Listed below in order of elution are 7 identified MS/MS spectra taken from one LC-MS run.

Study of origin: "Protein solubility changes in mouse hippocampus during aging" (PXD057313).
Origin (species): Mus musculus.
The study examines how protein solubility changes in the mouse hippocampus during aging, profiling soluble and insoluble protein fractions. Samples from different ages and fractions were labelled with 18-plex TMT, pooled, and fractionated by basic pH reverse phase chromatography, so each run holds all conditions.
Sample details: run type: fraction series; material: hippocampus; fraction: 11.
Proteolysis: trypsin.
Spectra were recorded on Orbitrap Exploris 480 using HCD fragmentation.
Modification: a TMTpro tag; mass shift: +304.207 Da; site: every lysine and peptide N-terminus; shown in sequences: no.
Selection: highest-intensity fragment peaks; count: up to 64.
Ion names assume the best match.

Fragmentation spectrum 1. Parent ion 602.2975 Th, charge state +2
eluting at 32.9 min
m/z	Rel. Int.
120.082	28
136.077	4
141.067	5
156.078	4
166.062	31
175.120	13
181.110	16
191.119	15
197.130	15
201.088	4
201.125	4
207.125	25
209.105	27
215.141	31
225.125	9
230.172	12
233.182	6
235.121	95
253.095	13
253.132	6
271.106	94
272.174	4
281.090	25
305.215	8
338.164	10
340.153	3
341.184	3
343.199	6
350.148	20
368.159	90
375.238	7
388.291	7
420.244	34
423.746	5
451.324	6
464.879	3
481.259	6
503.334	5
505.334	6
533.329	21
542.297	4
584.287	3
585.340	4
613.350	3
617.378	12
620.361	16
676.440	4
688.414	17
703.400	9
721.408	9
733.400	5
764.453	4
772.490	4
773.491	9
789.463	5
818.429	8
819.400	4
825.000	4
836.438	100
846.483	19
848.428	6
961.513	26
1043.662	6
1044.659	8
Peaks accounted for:
- internal-IS, 201.125
- internal-PH-CO, 207.125
- internal-PH, 235.121
- y2-H2O, 253.095
- y2, 271.106
- intact tag, 305.215
- y3-H2O, 350.148
- y3, 368.159
- b1, 420.244
- a2, 505.334
- b2, 533.329
- b3, 620.361
- b4-H2O, 703.400
- b4, 721.408
- b5-H2O, 818.429
- b5, 836.438
Peptide: DISTDPHD, very strong
Matched intensity: 54%
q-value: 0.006
From protein: Transmembrane protein 141 (Tmem141, A2AJB2)

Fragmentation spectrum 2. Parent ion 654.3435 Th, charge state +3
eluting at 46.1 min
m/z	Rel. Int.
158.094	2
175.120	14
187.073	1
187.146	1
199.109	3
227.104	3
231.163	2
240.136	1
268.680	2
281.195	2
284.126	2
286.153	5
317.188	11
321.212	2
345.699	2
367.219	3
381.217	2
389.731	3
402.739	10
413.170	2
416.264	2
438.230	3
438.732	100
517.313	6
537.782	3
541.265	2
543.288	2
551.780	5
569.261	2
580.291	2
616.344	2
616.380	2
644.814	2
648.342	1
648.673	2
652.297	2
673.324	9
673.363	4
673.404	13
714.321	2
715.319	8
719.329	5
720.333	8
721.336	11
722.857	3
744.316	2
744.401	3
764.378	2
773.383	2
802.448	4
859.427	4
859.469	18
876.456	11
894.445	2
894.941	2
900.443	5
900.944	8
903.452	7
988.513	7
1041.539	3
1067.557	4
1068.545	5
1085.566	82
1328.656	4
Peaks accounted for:
- y1-NH3, 158.094
- y1, 175.120
- internal-AD, 187.073
- internal-PE-CO, 199.109
- internal-PE, 227.104
- b1²⁺, 231.163
- internal-ADP, 284.126
- y2-NH3, 286.153
- b3²⁺, 317.188
- b4²⁺, 345.699
- b5²⁺, 381.217
- internal-ADPE, 413.170
- y3, 416.264
- b6²⁺, 438.732
- y4, 517.313
- y10²⁺, 543.288
- b8²⁺, 551.780
- internal-PEGEGV, 569.261
- b9²⁺, 580.291
- b3-NH3, 616.344
- y5, 616.380
- b10²⁺, 644.814
- p-H2O³⁺, 648.342
- p-NH3³⁺, 648.673
- b11²⁺, 673.324
- b4-NH3, 673.363
- y6, 673.404
- b12²⁺, 722.857
- b5-NH3, 744.401
- b13-H2O²⁺, 764.378
- b13²⁺, 773.383
- y7, 802.448
- b6-NH3, 859.427
- y8, 859.469
- b6, 876.456
- y9, 988.513
- y10-H2O, 1067.557
- y10-NH3, 1068.545
- y10, 1085.566
- y13, 1328.656
Peptide: RGDGADPEGEGVTLQR, very strong
Matched intensity: 78%
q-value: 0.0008
From protein: Large neutral amino acids transporter small subunit 1 (Slc7a5, Q9Z127)

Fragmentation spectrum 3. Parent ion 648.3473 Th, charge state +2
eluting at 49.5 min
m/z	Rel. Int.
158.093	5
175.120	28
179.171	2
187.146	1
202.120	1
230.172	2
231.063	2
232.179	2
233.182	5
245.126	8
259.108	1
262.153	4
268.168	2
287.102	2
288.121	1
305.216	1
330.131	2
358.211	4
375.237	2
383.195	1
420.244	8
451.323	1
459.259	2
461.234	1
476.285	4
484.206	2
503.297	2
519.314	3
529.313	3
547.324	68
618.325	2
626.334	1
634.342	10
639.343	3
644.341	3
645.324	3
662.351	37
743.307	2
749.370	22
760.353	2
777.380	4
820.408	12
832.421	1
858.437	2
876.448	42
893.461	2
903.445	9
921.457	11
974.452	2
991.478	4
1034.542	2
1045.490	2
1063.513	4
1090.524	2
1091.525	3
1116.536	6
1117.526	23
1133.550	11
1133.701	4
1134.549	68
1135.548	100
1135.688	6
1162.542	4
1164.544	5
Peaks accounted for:
- y1-NH3, 158.093
- y1, 175.120
- internal-DD, 231.063
- y2-NH3, 245.126
- y2, 262.153
- internal-DAT, 288.121
- intact tag, 305.216
- internal-VDD, 330.131
- y3-NH3, 358.211
- y3, 375.237
- b1, 420.244
- y4-NH3, 459.259
- y4, 476.285
- b2, 519.314
- y5-H2O, 529.313
- y5, 547.324
- b3, 634.342
- p-H2O²⁺, 639.343
- y6-H2O, 644.341
- y6-NH3, 645.324
- y6, 662.351
- b4, 749.370
- y7-NH3, 760.353
- y7, 777.380
- b5, 820.408
- y8-H2O, 858.437
- y8, 876.448
- a6, 893.461
- b6-H2O, 903.445
- b6, 921.457
- b7, 1034.542
Peptide: DVDDATLSR, very strong
Matched intensity: 53%
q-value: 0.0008
From protein: Peripherin (Prph, P15331)

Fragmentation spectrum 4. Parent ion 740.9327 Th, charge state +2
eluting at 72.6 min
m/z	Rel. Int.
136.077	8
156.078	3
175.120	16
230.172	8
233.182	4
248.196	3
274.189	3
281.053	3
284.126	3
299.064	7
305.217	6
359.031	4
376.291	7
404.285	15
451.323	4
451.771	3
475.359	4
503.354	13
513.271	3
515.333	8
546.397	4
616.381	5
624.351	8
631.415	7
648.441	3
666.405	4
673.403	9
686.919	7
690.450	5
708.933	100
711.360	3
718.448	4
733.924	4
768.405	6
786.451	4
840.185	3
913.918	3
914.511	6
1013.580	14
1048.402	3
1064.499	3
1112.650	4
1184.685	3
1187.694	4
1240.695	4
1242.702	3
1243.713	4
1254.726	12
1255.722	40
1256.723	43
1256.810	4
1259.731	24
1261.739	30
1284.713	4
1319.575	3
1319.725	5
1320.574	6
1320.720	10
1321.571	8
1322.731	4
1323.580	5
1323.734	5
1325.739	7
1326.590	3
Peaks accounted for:
- y1, 175.120
- y2, 274.189
- intact tag, 305.217
- a1, 376.291
- b1, 404.285
- a2, 475.359
- b2, 503.354
- y4, 515.333
- y5, 616.381
- b3, 631.415
- a4, 690.450
- p-CH4SO²⁺, 708.933
- b4, 718.448
- y7-CH4SO, 786.451
- y8-CH4SO, 914.511
- y9-CH4SO, 1013.580
Peptide: VVQSM[Oxidation]TQLVR, strong
Matched intensity: 39%
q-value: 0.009
From protein: (E3-independent) E2 ubiquitin-conjugating enzyme UBE2O (Ube2o, Q6ZPJ3)

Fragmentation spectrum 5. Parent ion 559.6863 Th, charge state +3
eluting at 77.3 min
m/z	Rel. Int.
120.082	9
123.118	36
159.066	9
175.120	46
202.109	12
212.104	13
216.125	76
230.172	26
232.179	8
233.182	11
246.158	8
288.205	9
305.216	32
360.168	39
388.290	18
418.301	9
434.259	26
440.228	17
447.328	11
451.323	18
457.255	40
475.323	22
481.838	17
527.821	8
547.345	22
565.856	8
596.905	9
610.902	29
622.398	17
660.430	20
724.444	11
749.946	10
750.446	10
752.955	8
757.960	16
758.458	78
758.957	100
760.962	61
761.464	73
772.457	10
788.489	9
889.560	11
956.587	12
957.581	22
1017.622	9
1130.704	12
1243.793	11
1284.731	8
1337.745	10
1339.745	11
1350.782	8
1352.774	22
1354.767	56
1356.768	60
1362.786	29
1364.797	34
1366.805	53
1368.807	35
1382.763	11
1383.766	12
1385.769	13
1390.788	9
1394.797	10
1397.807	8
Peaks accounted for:
- y1, 175.120
- y2, 246.158
- intact tag, 305.216
- b1, 434.259
- y4-NH3, 440.228
- y4, 457.255
- b2, 547.345
- y7²⁺, 565.856
- b5²⁺, 610.902
- y8²⁺, 622.398
- b3, 660.430
- b4, 788.489
- y5, 889.560
- y6, 1017.622
- y7, 1130.704
- y8, 1243.793
Peptide: ELLQKPNAR, very strong
Matched intensity: 21%
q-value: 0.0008
From protein: Metabotropic glutamate receptor 3 (Grm3, Q9QYS2)

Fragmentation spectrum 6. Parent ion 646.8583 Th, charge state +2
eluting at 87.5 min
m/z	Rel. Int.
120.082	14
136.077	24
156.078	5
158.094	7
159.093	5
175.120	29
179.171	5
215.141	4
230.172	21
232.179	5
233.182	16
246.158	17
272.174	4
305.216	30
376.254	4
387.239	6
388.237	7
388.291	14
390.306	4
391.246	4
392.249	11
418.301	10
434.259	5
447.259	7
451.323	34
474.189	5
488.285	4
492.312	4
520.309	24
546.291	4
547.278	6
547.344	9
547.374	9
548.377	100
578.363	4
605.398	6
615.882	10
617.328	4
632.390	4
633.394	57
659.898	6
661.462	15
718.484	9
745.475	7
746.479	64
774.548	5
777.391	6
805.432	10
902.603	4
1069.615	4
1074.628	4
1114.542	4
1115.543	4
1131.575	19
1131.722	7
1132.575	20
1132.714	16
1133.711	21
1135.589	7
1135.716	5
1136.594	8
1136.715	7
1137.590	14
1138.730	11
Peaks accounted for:
- y1-NH3, 158.094
- y1, 175.120
- y2, 246.158
- intact tag, 305.216
- a1, 390.306
- b1, 418.301
- y4, 488.285
- b2, 547.344
- y5, 617.328
- b4, 805.432
Peptide: LEEELEAR, strong
Matched intensity: 15%
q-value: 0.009

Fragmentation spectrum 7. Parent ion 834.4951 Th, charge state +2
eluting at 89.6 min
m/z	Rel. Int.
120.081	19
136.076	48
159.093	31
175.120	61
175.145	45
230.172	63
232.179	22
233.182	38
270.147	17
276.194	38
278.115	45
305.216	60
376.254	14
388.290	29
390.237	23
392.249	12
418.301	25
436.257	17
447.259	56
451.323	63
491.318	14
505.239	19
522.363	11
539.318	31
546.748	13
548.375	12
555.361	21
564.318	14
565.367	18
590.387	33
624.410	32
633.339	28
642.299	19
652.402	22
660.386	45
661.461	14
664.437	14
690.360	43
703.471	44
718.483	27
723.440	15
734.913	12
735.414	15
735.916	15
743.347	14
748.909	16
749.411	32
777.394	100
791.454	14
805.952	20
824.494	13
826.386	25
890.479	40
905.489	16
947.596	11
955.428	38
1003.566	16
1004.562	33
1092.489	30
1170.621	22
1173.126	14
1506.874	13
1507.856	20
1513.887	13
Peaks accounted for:
- intact tag, 305.216
- b1, 436.257
- y1, 451.323
- b2, 564.318
- y2, 565.367
- y3, 664.437
- b4, 791.454
- b5, 905.489
- b6, 1004.562
Peptide: MQLNNVVNK, strong
Matched intensity: 14%
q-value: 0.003
From protein: Nesprin-1 (Syne1, Q6ZWR6)